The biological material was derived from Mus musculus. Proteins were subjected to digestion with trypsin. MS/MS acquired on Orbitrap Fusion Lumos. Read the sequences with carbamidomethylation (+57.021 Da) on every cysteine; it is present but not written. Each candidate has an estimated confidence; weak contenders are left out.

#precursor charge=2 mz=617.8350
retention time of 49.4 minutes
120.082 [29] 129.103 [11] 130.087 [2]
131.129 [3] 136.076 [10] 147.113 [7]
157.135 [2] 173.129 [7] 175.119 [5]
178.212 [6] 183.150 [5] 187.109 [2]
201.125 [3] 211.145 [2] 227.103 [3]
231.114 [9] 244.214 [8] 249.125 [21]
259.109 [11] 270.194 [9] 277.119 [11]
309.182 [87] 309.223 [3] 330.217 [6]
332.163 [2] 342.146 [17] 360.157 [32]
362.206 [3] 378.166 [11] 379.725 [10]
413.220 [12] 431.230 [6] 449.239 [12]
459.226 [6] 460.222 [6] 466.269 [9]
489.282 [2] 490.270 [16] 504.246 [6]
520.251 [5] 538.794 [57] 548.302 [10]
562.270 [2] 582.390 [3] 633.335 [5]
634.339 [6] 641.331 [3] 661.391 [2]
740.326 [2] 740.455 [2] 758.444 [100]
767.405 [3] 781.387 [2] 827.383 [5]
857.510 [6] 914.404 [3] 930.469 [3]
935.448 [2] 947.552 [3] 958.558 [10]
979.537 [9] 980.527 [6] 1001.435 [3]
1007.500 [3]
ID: EFTVPIVSSQK, probability 99%
PTMs: none
Formula: C56H91N13O18
Explained intensity: 48%
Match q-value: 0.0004
Source protein: Hemogen (Hemgn, Q9ERZ0)
Position in protein: 372-382
Stretches of unproven order: E1-F2, S9-Q10
Assigned peaks:
120.082 [29] [imm F] 129.103 [11] [y(1)-H2O] 130.087 [2] [y(1)-NH3]
131.129 [3] [?] 136.076 [10] [?] 147.113 [7] [y(1)]
157.135 [2] [?] 173.129 [7] [int(TV-CO)] 175.119 [5] [?]
178.212 [6] [?] 183.150 [5] [int(PI-CO)] 187.109 [2] [int(VS)]
201.125 [3] [int(TV)] 211.145 [2] [int(PI)] 227.103 [3] [?]
231.114 [9] [?] 244.214 [8] [?] 249.125 [21] [a(2)]
259.109 [11] [b(2)-H2O] 270.194 [9] [?] 277.119 [11] [b(2)]
309.182 [87] [?] 309.223 [3] [?] 330.217 [6] [?]
332.163 [2] [?] 342.146 [17] [?] 360.157 [32] [b(3)-H2O]
362.206 [3] [y(3)] 378.166 [11] [b(3)] 379.725 [10] [y(7)++]
413.220 [12] [?] 431.230 [6] [y(4)-H2O] 449.239 [12] [y(4)]
459.226 [6] [b(4)-H2O] 460.222 [6] [?] 466.269 [9] [?]
489.282 [2] [?] 490.270 [16] [?] 504.246 [6] [?]
520.251 [5] [?] 538.794 [57] [?] 548.302 [10] [y(5)]
562.270 [2] [?] 582.390 [3] [?] 633.335 [5] [?]
634.339 [6] [?] 641.331 [3] [?] 661.391 [2] [y(6)]
740.326 [2] [?] 740.455 [2] [?] 758.444 [100] [y(7)]
767.405 [3] [?] 781.387 [2] [?] 827.383 [5] [?]
857.510 [6] [y(8)] 914.404 [3] [?] 930.469 [3] [?]
935.448 [2] [?] 947.552 [3] [?] 958.558 [10] [y(9)]
979.537 [9] [?] 980.527 [6] [?] 1001.435 [3] [?]
1007.500 [3] [?]